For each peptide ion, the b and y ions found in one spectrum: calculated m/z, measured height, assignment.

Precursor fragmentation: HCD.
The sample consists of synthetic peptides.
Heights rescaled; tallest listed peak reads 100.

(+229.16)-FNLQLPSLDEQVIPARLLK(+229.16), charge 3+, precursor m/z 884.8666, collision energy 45
```
376.276 | 40 y1
377.239 | 39 b1
463.821 | 6 y6^2
489.360 | 18 y2
491.282 | 84 b2
602.444 | 15 y3
604.366 | 46 b3
633.927 | 3 y9^2
698.448 | 6 y10^2
732.424 | 100 b4
758.545 | 2 y4
845.508 | 39 b5
904.546 | 5 y14^2
926.635 | 31 y6
1029.593 | 6 b7
1039.719 | 11 y7
1138.787 | 7 y8
1142.677 | 2 b8
1257.704 | 6 b9
1266.846 | 7 y9
1386.747 | 2 b10
1395.889 | 13 y10
1510.915 | 4 y11
1514.805 | 2 b11
1711.031 | 2 y13
1808.084 | 6 y14
```

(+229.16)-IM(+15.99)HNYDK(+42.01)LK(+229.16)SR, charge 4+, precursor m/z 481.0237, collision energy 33
```
175.119 | 9 y1
262.151 | 3 y2
310.208 | 4 y3^2
314.178 | 18 b3^2
343.254 | 24 b1
366.750 | 6 y4^2
371.199 | 30 b4^2
394.234 | 2 y7^3
432.249 | 2 y8^3
451.803 | 62 y5^2
452.731 | 4 b5^2
477.935 | 12 y9^3
490.290 | 31 b2
509.316 | 57 y6^2
510.245 | 6 b6^2
553.981 | 3 b9^3
582.992 | 1 b10^3
590.848 | 100 y7^2
595.297 | 2 b7^2
627.349 | 8 b3
647.869 | 85 y8^2
716.399 | 8 y9^2
```

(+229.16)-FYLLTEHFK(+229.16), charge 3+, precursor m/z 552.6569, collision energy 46
```
330.705 | 10 y3^2
376.276 | 52 y1
377.239 | 60 b1
523.344 | 77 y2
540.302 | 100 b2
653.386 | 67 b3
660.403 | 11 y3
766.470 | 20 b4
789.446 | 2 y4
867.518 | 6 b5
890.493 | 2 y5
996.560 | 2 b6
```

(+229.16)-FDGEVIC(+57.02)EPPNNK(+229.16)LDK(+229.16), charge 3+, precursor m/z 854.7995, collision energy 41
```
376.276 | 58 y1
377.239 | 15 b1
481.326 | 2 y4^2
491.303 | 12 y2
492.266 | 46 b2
538.347 | 3 y5^2
549.287 | 14 b3
595.369 | 2 y6^2
604.387 | 12 y3
643.895 | 12 y7^2
678.330 | 100 b4
692.422 | 17 y8^2
777.398 | 60 b5
890.482 | 22 b6
1050.513 | 8 b7
1075.688 | 2 y5
1179.555 | 8 b8
1189.730 | 2 y6
1286.783 | 5 y7
1383.836 | 5 y8
```

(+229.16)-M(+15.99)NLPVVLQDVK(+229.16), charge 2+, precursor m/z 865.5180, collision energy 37
```
376.276 | 60 y1
377.206 | 8 b1
475.344 | 100 y2
491.249 | 25 b2
563.855 | 2 y8^2
590.371 | 27 y3
604.333 | 22 b3
718.430 | 31 y4
800.454 | 9 b5
831.514 | 38 y5
899.522 | 6 b6
930.582 | 24 y6
1012.606 | 3 b7
1029.651 | 7 y7
1126.703 | 70 y8
1239.787 | 7 y9
1255.692 | 3 b9
1353.830 | 7 y10
```

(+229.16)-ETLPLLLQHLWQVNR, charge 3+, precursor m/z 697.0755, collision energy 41
```
175.119 | 14 y1
359.213 | 9 b1
388.230 | 5 y3
460.260 | 27 b2
476.759 | 4 y7^2
516.289 | 13 y4
573.345 | 100 b3
670.397 | 11 b4
702.368 | 47 y5
783.481 | 75 b5
815.452 | 37 y6
896.565 | 41 b6
952.511 | 40 y7
1009.649 | 13 b7
1080.570 | 15 y8
1137.708 | 11 b8
1193.654 | 10 y9
```

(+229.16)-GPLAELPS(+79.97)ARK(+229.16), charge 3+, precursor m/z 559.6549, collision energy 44
```
266.692 | 3 y2^2
287.192 | 46 b1
302.211 | 22 y3^2
376.276 | 77 y1
384.244 | 9 b2
497.328 | 59 b3
568.366 | 83 b4
697.408 | 100 b5
810.492 | 16 b6
```

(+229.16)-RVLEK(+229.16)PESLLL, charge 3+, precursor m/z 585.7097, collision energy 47
```
132.102 | 44 y1
193.639 | 22 b1^2
243.174 | 4 b2^2
245.186 | 28 y2
299.716 | 5 b3^2
358.270 | 5 y3
364.237 | 29 b4^2
386.271 | 42 b1
445.302 | 1 y4
485.340 | 7 b2
542.866 | 45 b5^2
579.353 | 4 y8^2
591.392 | 11 b6^2
598.424 | 4 b3
655.913 | 100 b7^2
671.397 | 2 y6
685.429 | 96 y10^2
699.429 | 52 b8^2
727.466 | 51 b4
755.971 | 6 b9^2
1310.820 | 2 b7
1369.850 | 1 y10
```